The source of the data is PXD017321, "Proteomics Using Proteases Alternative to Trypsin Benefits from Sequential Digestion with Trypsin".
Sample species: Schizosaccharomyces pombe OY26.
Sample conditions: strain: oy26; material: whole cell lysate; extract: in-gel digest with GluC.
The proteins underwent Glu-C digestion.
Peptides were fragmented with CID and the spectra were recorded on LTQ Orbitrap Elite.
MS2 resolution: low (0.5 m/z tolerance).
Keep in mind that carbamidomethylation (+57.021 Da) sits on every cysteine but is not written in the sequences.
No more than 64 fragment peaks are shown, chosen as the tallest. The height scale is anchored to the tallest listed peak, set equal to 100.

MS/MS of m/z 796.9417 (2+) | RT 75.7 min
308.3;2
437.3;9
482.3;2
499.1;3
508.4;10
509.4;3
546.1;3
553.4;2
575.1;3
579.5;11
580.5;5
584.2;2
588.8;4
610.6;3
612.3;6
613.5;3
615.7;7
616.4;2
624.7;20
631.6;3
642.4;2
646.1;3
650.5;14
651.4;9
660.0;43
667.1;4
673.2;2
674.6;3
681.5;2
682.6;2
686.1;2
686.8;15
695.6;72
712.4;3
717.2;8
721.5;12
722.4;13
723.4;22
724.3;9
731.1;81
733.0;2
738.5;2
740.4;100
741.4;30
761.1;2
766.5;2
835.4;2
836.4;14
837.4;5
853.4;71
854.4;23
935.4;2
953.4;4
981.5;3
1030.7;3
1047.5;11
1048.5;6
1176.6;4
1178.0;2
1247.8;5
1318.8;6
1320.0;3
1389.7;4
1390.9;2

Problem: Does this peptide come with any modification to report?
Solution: No, none to report.

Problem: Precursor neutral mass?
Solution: Using (m/z − 1.00728) × 2, the mass is 1591.869 Da.

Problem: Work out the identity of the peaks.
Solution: y6 at 546.1; y9 +PPI at 853.4; y10 +Q at 981.5; y14^2+ at 733.0; b4 at 499.1; b5 +I at 612.3; b6 +Q at 740.4; b7 +P at 837.4; b9 +PI at 1047.5; b10 +E at 1176.6; b11 +A at 1247.8; b12 +A at 1318.8; b12^2+ at 660.0; b13 +A at 1389.7; b13^2+ at 695.6; b14^2+ +A at 731.1; y9-18 at 835.4; y9-17 at 836.4; b4-17 at 482.3; b6-18 at 722.4; b6-17 at 723.4; b9-17 at 1030.7; a6 at 712.4; b5 13C at 613.5; b6-17 13C at 724.3; b6 13C at 741.4; y9 13C at 854.4; b9 13C at 1048.5; b12 13C at 1320.0; b13 13C at 1390.9

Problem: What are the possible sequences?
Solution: QITRIQPPIEAAAAN
Posterior probability: 99%
Alternatives: none found